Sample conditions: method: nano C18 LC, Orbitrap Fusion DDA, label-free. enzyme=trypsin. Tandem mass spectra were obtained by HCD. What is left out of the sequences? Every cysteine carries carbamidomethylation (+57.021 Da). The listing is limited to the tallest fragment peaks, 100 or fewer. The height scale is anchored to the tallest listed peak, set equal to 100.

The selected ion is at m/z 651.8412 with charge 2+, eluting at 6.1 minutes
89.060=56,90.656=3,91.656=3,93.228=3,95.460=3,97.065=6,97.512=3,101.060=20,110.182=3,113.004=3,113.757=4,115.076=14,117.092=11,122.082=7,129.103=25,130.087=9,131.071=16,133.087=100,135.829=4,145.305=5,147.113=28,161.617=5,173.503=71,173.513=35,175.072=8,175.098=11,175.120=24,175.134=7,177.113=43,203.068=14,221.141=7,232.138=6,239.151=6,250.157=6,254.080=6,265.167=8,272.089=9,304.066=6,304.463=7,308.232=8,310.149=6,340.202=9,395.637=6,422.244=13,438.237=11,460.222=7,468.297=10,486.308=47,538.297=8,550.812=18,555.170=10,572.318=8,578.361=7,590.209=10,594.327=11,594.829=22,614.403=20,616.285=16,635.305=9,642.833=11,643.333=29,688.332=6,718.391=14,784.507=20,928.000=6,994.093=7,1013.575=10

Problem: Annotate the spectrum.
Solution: 147.113: y1; 486.308: y4; 614.403: y5; 784.507: y7; 1013.575: y9; 550.812: y10++; 594.327: y11++; 203.068: b2; 590.209: b6; 129.103: y1-H2O; 130.087: y1-NH3; 468.297: y4-H2O; 272.089: b3-H2O; 175.072: a2; 642.833: parent-H2O++; 643.333: parent-NH3++; 340.202: internal-KPN

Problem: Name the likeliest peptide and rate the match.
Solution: DSSNDAVKPNKK (0.99)